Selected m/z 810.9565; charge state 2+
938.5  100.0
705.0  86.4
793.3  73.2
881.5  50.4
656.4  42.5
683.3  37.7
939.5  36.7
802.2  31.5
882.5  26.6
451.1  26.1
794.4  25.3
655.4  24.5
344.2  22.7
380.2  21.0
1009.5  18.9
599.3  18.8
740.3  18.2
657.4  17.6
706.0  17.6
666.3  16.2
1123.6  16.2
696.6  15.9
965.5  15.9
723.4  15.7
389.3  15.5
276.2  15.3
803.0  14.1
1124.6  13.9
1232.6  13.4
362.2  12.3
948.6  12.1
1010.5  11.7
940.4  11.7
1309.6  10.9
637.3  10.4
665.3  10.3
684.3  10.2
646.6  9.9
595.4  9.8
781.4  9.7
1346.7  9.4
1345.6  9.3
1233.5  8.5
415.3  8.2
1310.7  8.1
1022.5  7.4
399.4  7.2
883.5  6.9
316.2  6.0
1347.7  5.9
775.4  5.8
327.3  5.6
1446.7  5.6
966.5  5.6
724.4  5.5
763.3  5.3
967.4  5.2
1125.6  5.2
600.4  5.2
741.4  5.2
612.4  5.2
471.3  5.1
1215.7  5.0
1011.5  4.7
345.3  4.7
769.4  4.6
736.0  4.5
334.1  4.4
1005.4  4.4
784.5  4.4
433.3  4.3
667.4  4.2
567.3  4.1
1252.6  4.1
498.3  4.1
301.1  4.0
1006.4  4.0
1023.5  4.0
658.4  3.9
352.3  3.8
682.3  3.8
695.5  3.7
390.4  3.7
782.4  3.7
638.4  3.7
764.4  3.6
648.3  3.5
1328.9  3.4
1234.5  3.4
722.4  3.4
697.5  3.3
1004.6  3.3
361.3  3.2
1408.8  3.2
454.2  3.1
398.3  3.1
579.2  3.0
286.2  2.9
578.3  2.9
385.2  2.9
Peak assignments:
276.2  y2+
389.3  y3+
599.3  y5+
656.4  y6+
784.5  y7+
881.5  y8+
938.5  y9+
1009.5  y10+
1123.6  y11+
1252.6  y12+
1309.6  y13+
1408.8  y14+
705.0  y14++
498.3  b5+
612.4  b6+
683.3  b7+
740.3  b8+
965.5  b10+
1022.5  b11+
1232.6  b13+
1345.6  b14+
1446.7  b15+
595.4  b6-NH3+
665.3  b7-H2O+
666.3  b7-NH3+
722.4  b8-H2O+
723.4  b8-NH3+
1004.6  b11-H2O+
1005.4  b11-NH3+
1215.7  b13-NH3+
655.4  y13++ or a7+
802.2  precursor-H2O++
390.4  y3+ 13C
600.4  y5+ 13C
657.4  y6+ 13C
667.4  b7-NH3+ 13C
684.3  b7+ 13C
724.4  b8-NH3+ 13C
741.4  b8+ 13C
882.5  y8+ 13C
939.5  y9+ 13C
966.5  b10+ 13C
1010.5  y10+ 13C
1023.5  b11+ 13C
1124.6  y11+ 13C
1233.5  b13+ 13C
1310.7  y13+ 13C
1346.7  b14+ 13C
First choice: VIVGENAGPQGPIITR
Probability correct: 99%
PTMs: none | Elemental formula: C71H121N21O22 | Precursor error: -0.7 ppm | Bond coverage: 13 of 15 | Order not fixed by the main ion series: V1-I2, P12-I13

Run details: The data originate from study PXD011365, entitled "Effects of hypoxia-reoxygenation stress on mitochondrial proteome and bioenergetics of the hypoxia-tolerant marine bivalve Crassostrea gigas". Organism: Magallana gigas. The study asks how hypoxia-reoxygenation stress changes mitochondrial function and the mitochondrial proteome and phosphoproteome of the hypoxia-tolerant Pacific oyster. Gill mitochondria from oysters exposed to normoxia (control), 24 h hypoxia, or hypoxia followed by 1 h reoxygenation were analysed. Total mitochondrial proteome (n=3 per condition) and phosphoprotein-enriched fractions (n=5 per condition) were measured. The sample: material: gill mitochondria; extract: phosphoprotein-enriched mitochondrial proteins. Protease for the digest: trypsin. Fragment tolerance: 0.5 m/z.